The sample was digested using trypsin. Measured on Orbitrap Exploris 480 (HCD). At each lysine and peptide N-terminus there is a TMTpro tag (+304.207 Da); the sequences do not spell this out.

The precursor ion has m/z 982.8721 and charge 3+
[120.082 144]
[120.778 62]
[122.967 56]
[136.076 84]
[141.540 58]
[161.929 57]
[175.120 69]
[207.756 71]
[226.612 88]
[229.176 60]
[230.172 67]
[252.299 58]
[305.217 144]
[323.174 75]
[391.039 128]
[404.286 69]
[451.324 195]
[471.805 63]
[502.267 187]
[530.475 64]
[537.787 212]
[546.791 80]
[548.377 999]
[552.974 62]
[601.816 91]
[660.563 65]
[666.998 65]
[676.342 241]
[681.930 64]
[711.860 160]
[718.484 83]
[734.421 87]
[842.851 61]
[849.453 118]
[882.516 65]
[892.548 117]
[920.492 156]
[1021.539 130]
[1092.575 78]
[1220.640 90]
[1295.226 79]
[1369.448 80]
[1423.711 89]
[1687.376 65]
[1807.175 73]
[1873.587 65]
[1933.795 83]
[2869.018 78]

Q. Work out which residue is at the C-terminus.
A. Residue: lysine (K).

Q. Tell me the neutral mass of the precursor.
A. 2945.594 Da, calculated as (m/z − 1.00728) × 3.

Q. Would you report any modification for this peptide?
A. No, there is none to report.

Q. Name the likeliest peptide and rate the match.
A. VAMQDATAQMAMLQFISSGLPK, probability 0.99

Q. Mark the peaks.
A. immonium F (120.082); tag ion (305.217); b1 (404.286); y1 (451.324); y2 (548.377); y4 (718.484); b4 (734.421); b5 (849.453); y6 (892.548); b6 (920.492); b7 (1021.539); b8 (1092.575); b9 (1220.640)

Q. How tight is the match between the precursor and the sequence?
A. The error is +9.2 ppm relative to the theoretical m/z of 982.8631.